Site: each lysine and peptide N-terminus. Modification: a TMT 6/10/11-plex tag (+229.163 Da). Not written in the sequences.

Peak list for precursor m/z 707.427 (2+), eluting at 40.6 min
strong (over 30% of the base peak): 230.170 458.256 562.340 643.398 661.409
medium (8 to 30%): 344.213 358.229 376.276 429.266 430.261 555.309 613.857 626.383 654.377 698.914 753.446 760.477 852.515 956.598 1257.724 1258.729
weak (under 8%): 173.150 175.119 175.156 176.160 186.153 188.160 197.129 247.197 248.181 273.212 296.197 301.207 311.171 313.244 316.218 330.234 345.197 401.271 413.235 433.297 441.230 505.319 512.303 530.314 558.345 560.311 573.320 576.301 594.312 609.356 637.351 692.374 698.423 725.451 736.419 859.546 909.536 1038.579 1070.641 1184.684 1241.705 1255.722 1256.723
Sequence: NNPVVVGEK
Estimated confidence: near certain
Modified residues: only the fixed ones
Chemical formula: C57[13C]8H110N14[15N]2O18
Monoisotopic mass: 1412.8393 Da
Bonds covered: 8 of 8
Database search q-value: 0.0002
Precursor neutral mass: 1412.839 Da
Residues the ladder does not order: none
Identified fragments:
197.129  int PV
230.170  intact tag
296.197  int PVV
311.171  int NPV
316.218  a1
344.213  b1
376.276  y1
430.261  a2
441.230  b2-NH3
458.256  b2
505.319  y2
555.309  b3
562.340  y3
626.383  a4
637.351  b4-NH3
643.398  y4-H2O
654.377  b4
661.409  y4
698.423  precursor-H2O++
698.914  precursor-NH3++
725.451  a5
736.419  b5-NH3
753.446  b5
760.477  y5
852.515  b6
859.546  y6
909.536  b7
956.598  y7
1038.579  b8
1070.641  y8

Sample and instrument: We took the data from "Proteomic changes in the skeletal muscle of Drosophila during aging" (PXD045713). The sample was obtained from Drosophila melanogaster. Experimental condition: run type: fraction series; strain: w1118; material: thorax (skeletal muscle), male; mixed conditions: age 1 week and 8 weeks; fraction: 15. The digesting enzyme was trypsin. Run on Orbitrap Fusion, fragmented with HCD.